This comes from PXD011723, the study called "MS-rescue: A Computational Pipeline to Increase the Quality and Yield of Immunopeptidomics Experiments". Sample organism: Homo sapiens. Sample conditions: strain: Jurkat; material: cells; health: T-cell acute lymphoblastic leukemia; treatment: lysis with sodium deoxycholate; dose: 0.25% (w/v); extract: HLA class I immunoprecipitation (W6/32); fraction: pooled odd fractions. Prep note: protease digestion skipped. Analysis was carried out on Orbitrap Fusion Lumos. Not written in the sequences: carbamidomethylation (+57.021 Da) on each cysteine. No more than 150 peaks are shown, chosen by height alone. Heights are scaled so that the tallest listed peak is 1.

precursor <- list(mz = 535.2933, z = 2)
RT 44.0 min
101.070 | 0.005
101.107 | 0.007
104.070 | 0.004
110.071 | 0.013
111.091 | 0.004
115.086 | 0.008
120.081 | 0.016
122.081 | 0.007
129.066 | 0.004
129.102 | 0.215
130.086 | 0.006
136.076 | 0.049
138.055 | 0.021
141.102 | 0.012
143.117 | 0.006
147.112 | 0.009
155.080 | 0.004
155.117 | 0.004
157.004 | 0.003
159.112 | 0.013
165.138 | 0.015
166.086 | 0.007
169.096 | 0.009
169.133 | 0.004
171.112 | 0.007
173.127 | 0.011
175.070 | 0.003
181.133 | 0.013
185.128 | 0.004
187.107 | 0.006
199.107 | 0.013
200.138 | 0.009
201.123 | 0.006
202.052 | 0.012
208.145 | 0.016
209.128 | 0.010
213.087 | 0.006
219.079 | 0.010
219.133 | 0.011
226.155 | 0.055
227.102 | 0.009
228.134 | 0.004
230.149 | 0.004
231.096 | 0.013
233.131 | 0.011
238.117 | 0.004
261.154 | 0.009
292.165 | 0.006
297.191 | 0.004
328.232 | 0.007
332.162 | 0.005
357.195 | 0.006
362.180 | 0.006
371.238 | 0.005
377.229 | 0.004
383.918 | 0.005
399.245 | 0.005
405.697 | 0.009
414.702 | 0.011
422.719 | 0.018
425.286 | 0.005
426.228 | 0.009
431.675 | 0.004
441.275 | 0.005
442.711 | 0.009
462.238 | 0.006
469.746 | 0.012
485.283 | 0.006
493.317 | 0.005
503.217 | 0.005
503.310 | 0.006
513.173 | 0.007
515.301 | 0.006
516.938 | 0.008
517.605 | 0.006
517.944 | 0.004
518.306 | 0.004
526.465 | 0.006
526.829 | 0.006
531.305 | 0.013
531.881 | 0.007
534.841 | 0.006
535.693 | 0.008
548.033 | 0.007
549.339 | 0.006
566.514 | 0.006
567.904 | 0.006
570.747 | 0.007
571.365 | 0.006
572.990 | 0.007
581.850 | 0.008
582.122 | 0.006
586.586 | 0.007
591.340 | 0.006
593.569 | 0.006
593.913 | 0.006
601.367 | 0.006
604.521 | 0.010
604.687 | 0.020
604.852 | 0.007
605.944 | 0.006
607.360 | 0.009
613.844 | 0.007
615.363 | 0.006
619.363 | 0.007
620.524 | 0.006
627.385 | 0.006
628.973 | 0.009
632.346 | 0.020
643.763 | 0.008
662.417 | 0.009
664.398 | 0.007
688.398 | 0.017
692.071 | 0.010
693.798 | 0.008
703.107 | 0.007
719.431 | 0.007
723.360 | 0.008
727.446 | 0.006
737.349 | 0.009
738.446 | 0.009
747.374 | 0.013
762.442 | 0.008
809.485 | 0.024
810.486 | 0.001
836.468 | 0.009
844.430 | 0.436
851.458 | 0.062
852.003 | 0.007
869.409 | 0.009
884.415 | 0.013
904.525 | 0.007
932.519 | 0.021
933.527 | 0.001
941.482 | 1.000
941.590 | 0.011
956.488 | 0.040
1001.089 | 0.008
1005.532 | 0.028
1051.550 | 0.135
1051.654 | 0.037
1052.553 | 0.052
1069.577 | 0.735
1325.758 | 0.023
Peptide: KPPDRWASL - 99%
PTMs: none
From protein: Unconventional myosin-VIIb (MYO7B, Q6PIF6)
Location: 1364-1372
Organism: Homo sapiens
Residues the ladder does not order: R5-A7
Fragment ions: 219.13 is y2; 632.35 is y5; 747.37 is y6; 844.43 is y7; 422.72 is y7++; 941.48 is y8; 226.16 is b2; 851.46 is b7; 426.23 is b7++; 469.75 is b8++; 201.12 is y2-H2O; 462.24 is y8-H2O++; 208.15 is b2-H2O; 209.13 is b2-NH3; 101.11 is a1; 1069.58 is parent; 213.09 is internal PD; 723.36 is internal PPDRWA